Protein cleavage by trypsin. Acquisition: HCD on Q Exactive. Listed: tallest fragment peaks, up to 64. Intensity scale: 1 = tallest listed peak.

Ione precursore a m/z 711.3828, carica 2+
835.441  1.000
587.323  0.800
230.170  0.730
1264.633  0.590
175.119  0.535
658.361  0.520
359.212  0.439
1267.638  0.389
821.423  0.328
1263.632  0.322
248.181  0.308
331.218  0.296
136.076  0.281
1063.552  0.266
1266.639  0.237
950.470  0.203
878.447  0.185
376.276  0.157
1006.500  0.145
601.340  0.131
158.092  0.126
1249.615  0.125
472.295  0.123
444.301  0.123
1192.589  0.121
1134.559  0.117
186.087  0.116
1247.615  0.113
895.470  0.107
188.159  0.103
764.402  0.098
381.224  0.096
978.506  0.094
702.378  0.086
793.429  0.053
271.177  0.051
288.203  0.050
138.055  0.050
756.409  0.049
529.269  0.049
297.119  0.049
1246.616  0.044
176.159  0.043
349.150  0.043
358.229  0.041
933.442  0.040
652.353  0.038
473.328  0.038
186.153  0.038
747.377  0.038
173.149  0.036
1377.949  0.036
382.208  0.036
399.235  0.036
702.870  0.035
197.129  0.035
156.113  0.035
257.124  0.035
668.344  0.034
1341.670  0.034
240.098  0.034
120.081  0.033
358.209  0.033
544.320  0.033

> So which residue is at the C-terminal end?
Arginine (R)

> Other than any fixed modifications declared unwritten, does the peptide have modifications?
Yes. The peptide carries the following: a TMT 6/10/11-plex tag on the N-terminus.

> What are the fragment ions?
ion	m/z
y1	175.119
y2	288.203
y4	544.320
y5	601.340
y6	764.402
y7	835.441
y8	950.470
y9	1063.552
b1	359.212
b2	472.295
b3	587.323
b4	658.361
b5	821.423
b6	878.447
b7	1006.500
b8	1134.559
y1-NH3	158.092
y2-NH3	271.177
y3-NH3	399.235
y6-NH3	747.377
y8-NH3	933.442
a1	331.218
a2	444.301
a5	793.429
a7	978.506
precursor-H2O++	702.378
precursor-NH3++	702.870
GQ internal	186.087
QQ internal	257.124
YGQ internal	349.150
Imm-Y	136.076
whole tag	230.170

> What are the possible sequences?
- (tmt)-EIDAYGQQLR (prob. 0.99)

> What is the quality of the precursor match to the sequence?
The calculated value is m/z 711.3829, and the resulting error is -0.2 ppm.